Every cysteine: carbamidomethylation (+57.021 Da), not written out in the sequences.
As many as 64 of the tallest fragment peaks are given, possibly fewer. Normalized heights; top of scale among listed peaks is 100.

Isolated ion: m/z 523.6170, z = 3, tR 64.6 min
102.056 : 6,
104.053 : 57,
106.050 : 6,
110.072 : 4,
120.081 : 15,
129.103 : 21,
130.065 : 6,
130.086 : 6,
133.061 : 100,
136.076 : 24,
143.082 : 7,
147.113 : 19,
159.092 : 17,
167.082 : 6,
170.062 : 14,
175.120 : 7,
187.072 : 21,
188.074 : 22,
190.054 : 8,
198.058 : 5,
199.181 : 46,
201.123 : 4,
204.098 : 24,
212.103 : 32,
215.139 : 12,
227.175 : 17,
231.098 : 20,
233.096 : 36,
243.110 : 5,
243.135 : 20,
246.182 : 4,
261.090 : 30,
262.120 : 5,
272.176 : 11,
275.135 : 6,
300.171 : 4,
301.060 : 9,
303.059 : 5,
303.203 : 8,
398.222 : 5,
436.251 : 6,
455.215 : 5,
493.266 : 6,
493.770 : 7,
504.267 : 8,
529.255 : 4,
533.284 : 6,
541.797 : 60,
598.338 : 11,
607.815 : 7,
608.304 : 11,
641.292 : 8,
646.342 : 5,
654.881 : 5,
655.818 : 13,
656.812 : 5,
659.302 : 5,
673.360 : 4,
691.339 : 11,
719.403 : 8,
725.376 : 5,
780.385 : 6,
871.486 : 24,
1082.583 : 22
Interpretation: MEIIPNPKEVDGVK [99%]
Modified residues: none
Elemental formula: C69H117N17O22S
Calculated monoisotopic mass: 1567.8280 Da
Precursor error: +0.8 ppm
Intensity explained: 37%
Bond coverage: 10 of 13
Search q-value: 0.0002
Observed mass: 1567.829 Da
Order taken from the database: P7-K8, E9-D11
Ions assigned: immonium E at 102.06; immonium M at 104.05; y1-H2O+ at 129.10; y1-NH3+ at 130.09; y1+ at 147.11; a2+ at 233.10; y2+ at 246.18; b2+ at 261.09; y3+ at 303.20; y8++ at 436.25; y9++ at 493.27; y9++ 13C at 493.77; y10-NH3++ at 533.28; y10++ at 541.80; y11++ at 598.34; y6+ at 646.34; y12++ at 654.88; y13++ at 719.40; y8+ at 871.49; y10+ at 1082.58

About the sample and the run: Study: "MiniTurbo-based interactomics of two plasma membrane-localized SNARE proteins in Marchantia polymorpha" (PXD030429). The analysed material came from Marchantia polymorpha. Protease used: trypsin. Instrument: Q Exactive; fragmentation: HCD.